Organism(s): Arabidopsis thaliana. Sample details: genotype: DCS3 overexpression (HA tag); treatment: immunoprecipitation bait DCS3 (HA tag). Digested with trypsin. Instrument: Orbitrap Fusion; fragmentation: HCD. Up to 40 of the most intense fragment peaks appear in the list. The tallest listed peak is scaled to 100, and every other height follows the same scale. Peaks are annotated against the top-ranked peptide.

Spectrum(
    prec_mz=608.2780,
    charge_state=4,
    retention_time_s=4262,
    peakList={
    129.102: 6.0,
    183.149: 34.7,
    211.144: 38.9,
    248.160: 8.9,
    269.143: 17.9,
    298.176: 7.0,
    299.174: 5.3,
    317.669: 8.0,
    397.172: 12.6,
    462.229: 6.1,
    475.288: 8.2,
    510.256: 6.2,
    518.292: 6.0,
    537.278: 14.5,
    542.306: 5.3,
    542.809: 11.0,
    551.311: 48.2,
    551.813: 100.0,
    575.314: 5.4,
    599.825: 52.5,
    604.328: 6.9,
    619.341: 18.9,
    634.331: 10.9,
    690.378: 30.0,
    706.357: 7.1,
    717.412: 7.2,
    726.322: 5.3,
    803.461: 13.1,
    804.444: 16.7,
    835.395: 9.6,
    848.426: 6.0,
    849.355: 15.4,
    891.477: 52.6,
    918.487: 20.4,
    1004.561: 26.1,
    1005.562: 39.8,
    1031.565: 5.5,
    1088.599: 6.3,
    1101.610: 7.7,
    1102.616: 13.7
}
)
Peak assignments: [(269.143, "b(5) 2+"), (317.669, "b(6) 2+"), (462.229, "y(4)"), (537.278, "b(5)"), (575.314, "y(5)"), (634.331, "b(6)"), (706.357, "y(6)"), (726.322, "y(12) 2+"), (835.395, "y(7)"), (848.426, "b(8)"), (849.355, "y(14) 2+")]
Match: PARPDPVDMDEDEKEMLSEAR (confidence 90%)
Formula: C99H160N28O39S2; Precursor mass error: -0.4 ppm; Matched intensity: 15%; Bonds covered: 9 of 20; Order not shown by the fragments: P1-D5, D10-K14, S18-R21